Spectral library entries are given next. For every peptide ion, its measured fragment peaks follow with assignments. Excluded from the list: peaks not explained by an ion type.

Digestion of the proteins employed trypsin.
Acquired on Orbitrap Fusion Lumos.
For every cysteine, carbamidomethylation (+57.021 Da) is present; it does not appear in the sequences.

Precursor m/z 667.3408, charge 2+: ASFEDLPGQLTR
120.081;0.287 imm(F)
131.081;0.014 a2
141.064;0.018 b2-18
159.075;0.010 b2
175.119;0.024 y1
207.112;0.041 SF-28 internal
235.107;0.045 SF internal
245.075;0.013 ED internal
249.123;0.042 FE-28 internal
276.165;0.025 y2
277.118;0.068 FE internal
283.139;0.025 PGQ internal
288.133;0.112 b3-18
306.145;0.015 b3
336.195;0.019 y6^2
364.153;0.021 SFE internal
389.251;0.015 y3
392.144;0.144 FED internal
396.226;0.015 LPGQ internal
435.185;0.012 b4
479.176;0.020 SFED internal
532.202;0.013 b5-18
550.215;0.028 b5
574.331;0.057 y5
654.356;0.036 y6-17
671.382;1.000 y6
784.466;0.221 y7
899.494;0.287 y8
1010.519;0.022 y9-18
1028.534;0.197 y9
1175.593;0.035 y10
Confidence in the match: 99%

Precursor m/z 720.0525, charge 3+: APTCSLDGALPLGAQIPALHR
101.071;0.037 imm(Q)
129.065;0.014 GA internal
141.102;0.022 a2
169.097;0.021 b2
175.119;0.069 y1
183.149;0.122 LP-28 internal
200.103;0.021 AQ internal
211.144;0.073 LP internal
257.124;0.040 GAQ internal
268.165;0.175 PLG internal
295.152;0.015 y2-17
312.180;0.033 y2
339.202;0.065 QIP internal
341.127;0.023 PTC-18 internal
359.138;0.022 PTC internal
370.209;0.017 LGAQ internal
425.257;0.027 y3
446.170;0.015 PTCS internal
467.259;0.113 PLGAQ internal
496.297;0.041 y4
576.330;0.036 y5-17
580.345;0.037 PLGAQI internal
593.350;1.000 y5
630.287;0.014 b6
674.279;0.073 PTCSLD internal
706.435;0.181 y6
745.319;0.047 b7
784.333;0.030 b8-18
817.469;0.020 y7-17
834.495;0.170 y7
845.377;0.040 a9
855.367;0.084 b9-18
873.374;0.256 b9
905.530;0.115 y8
945.533;0.035 y9-17
962.551;0.472 y9
968.451;0.096 b10-18
1075.638;0.127 y10
1172.687;0.423 y11
Confidence in the match: 99%

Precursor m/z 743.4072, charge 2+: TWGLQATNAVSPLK
260.139;0.649 a2
288.134;0.483 b2
345.155;0.473 b3
357.247;0.281 y3
430.241;0.109 a4
444.280;0.322 y4
458.239;0.071 b4
728.428;0.090 y7
829.481;0.287 y8
900.519;0.553 y9
1011.547;0.176 y10-17
1028.577;0.568 y10
1141.647;0.164 y11
1198.681;1.000 y12
Confidence in the match: 99%

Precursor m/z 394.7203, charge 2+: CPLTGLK
129.102;0.433 y1-18
130.086;0.446 y1-17
133.043;0.747 a1
147.113;0.597 y1
183.149;0.211 PL-28 internal
187.144;0.036 LT-28 internal
197.128;0.036 LT-18 internal
211.143;0.101 PL internal
215.139;0.047 LT internal
230.095;0.098 a2
240.080;0.068 b2-18
242.185;0.039 y2-18
254.149;0.161 LTG-18 internal
258.091;0.044 b2
260.196;0.128 y2
272.160;0.119 LTG internal
294.181;0.053 PLT-18 internal
305.699;0.035 y6-18^2
312.192;0.087 PLT internal
317.218;0.383 y3
369.212;0.167 PLTG internal
371.175;0.181 b3
385.246;0.034 LTGL internal
400.255;0.045 y4-18
418.265;0.790 y4
482.297;0.068 PLTGL internal
511.230;0.218 b5-18
513.337;0.063 y5-18
531.348;0.621 y5
610.392;0.058 y6-18
624.317;0.048 b6-18
628.400;1.000 y6
Confidence in the match: 99%

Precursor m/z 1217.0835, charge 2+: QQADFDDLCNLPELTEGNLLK
120.080;0.067 imm(F)
147.113;0.048 y1
227.102;0.068 PE internal
235.108;0.035 DF-28 internal
239.114;0.096 b2-18
240.097;0.309 b2-17
257.124;0.087 b2
260.197;0.060 y2
263.103;0.060 DF internal
275.078;0.049 CN internal
285.156;0.057 GNL internal
310.150;0.051 b3-18
311.133;0.146 b3-17
328.162;0.045 b3
340.186;0.082 LPE internal
373.281;0.036 y3
378.128;0.089 DFD internal
388.163;0.065 LCN internal
425.178;0.109 b4-18
426.161;0.334 b4-17
441.235;0.056 PELT internal
493.156;0.075 DFDD internal
544.342;0.194 y5
573.230;0.119 b5-17
655.373;0.036 y6-18
673.390;0.151 y6
687.271;0.112 b6-18
774.435;0.202 y7
802.298;0.087 b7-18
887.526;0.141 y8
916.367;0.035 b8-17
1113.612;1.000 y10
1189.445;0.071 b10-18
1226.695;0.117 y11
1302.539;0.100 b11-18
1340.739;0.107 y12
1500.768;0.154 y13
Confidence in the match: 99%